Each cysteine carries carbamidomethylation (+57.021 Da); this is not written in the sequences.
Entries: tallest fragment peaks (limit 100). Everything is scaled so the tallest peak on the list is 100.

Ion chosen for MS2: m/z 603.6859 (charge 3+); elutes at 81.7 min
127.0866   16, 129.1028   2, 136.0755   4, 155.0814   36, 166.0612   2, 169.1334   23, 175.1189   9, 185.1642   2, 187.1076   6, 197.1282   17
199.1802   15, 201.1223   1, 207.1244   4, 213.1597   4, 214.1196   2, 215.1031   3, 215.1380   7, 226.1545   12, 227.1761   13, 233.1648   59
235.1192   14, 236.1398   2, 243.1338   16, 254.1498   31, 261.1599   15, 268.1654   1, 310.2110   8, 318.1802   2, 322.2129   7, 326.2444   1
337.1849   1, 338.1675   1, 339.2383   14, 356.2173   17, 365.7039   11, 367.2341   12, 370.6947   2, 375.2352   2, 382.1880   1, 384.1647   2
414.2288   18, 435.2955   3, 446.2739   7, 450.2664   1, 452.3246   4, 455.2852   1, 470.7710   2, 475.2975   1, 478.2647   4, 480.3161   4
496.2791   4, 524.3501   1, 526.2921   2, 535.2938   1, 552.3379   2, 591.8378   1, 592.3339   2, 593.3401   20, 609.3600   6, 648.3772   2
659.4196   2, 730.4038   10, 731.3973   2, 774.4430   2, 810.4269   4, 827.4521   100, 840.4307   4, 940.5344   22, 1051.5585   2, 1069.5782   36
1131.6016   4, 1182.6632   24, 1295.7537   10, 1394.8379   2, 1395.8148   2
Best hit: FLGPVLIEIPHFASLR
Est. probability: 0.99
Lower-ranked matches: none found
Modified residues: none | Precursor mass error: +0.5 ppm | Bonds covered: 12 of 15 | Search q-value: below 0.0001 | Protein's organism: Dreissena polymorpha
Peak assignments: y1 at 175.12; y3 at 375.24; y4 at 446.27; y5 at 593.34; y6 at 730.40; y6^2 at 365.70; y7 at 827.45; y7^2 at 414.23; y8 at 940.53; y8^2 at 470.77; y9 at 1069.58; y9^2 at 535.29; y10 at 1182.66; y10^2 at 591.84; y11 at 1295.75; y11^2 at 648.38; b2 at 261.16; b3 at 318.18; y7-NH3 at 810.43; y9-H2O^2 at 526.29; a2 at 233.16; internal-GP-CO at 127.09; internal-GP at 155.08; internal-PV-CO at 169.13; internal-VL-CO at 185.16; internal-PV at 197.13; internal-LI-CO at 199.18; internal-SL at 201.12; internal-PH-CO at 207.12; internal-VL at 213.16; internal-IE-CO at 215.14; internal-LI at 227.18; internal-PH at 235.12; internal-IE at 243.13; internal-GPV at 254.15; internal-LGP at 268.17; internal-PVL at 310.21; internal-VLI at 326.24; internal-LIE at 356.22; internal-LGPV at 367.23; internal-PHF at 382.19; internal-VLIE at 455.29; internal-PVLIE at 552.34; y10^2 M+1 at 592.33

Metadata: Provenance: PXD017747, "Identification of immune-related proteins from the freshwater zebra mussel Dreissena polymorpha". Sample organism: Dreissena polymorpha. Digestion of the proteins employed trypsin. Mass spectrometer used: Q Exactive HF.